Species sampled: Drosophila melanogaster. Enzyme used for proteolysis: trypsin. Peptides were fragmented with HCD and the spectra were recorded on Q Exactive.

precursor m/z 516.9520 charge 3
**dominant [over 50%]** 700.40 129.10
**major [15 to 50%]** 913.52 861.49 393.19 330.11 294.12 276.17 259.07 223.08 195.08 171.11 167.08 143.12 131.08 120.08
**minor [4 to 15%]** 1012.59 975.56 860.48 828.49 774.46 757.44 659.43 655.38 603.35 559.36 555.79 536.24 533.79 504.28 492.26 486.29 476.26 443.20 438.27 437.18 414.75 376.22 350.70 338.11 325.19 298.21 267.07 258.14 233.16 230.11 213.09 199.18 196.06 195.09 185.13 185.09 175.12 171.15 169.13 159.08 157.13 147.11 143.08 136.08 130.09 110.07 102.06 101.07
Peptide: EM[Oxidation]ALIFKPVQTQK (confident)
PTMs: oxidation on M2; Precursor mass error: -2.6 ppm; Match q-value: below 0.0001; Organism: Drosophila melanogaster; Neutral mass: 1547.834 Da; Residues whose order the peaks leave open: E1-I5, T11-Q12
Peak annotations: immonium Q = 101.07; a1 = 102.06; immonium F = 120.08; y1-H2O = 129.10; y1-NH3 = 130.09; y1 = 147.11; b2-CH4SO = 213.09; y2-NH3 = 258.14; b2-H2O = 259.07; int. ALI = 298.21; int. PVQ = 325.19; b3-H2O = 330.11; y6^2+ = 350.70; y3 = 376.22; y7^2+ = 414.75; b4-H2O = 443.20; y4 = 504.28; y5 = 603.35; y6 = 700.40; y7 = 828.49; y8 = 975.56